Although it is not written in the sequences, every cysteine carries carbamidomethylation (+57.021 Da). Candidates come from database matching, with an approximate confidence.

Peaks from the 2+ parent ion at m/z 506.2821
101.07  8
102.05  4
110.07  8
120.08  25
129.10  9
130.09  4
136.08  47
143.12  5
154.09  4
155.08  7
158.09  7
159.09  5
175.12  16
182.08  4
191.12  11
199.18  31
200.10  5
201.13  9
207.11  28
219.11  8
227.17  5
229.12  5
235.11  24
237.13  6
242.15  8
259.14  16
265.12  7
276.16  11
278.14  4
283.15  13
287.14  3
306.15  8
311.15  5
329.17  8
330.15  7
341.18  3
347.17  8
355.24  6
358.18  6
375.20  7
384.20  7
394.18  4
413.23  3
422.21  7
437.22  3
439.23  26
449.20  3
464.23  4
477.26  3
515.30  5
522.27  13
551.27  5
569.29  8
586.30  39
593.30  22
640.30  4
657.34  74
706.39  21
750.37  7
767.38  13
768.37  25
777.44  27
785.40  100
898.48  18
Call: LLQAFYTR
Certainty: secure, 99%
Theoretical neutral mass: 1010.5549 Da
Intensity explained: 62%
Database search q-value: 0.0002
Source protein: Isoleucine--tRNA ligase, mitochondrial (IARS2, G1SZ93)
Organism: Oryctolagus cuniculus
Identified fragments: 101.07 = Q immonium, 120.08 = F immonium, 136.08 = Y immonium, 158.09 = y1-NH3, 175.12 = y1, 191.12 = int. AF-CO, 199.18 = a2, 200.10 = int. QA, 219.11 = int. AF, 227.17 = b2, 259.14 = y2-NH3, 265.12 = int. YT, 276.16 = y2, 329.17 = y5^2+, 347.17 = int. QAF, 384.20 = y6-H2O^2+, 422.21 = y3-NH3, 439.23 = y3, 586.30 = y4, 640.30 = y5-NH3, 657.34 = y5, 767.38 = y6-H2O, 768.37 = y6-NH3, 785.40 = y6, 898.48 = y7
Probable second peptide in the scan: AYALAFAER (2+), giving 235.11 = b2, 306.15 = b3, 375.20 = y3, 593.30 = y5, 706.39 = y6

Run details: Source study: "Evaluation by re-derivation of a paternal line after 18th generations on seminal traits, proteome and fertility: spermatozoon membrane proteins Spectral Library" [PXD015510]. Derived from Oryctolagus cuniculus cuniculus. The study asks whether 18 generations of selection for daily growth in a paternal rabbit line changed seminal traits, seminal plasma and sperm proteome, and fertility, comparing two groups re-derived from vitrified embryos. This dataset is the spectral library for spermatozoon membrane proteins, built from a pool of all membrane samples. The sample: strain: paternal line R; material: spermatozoa. The enzyme used for digestion was trypsin. MS instrument: TripleTOF 5600.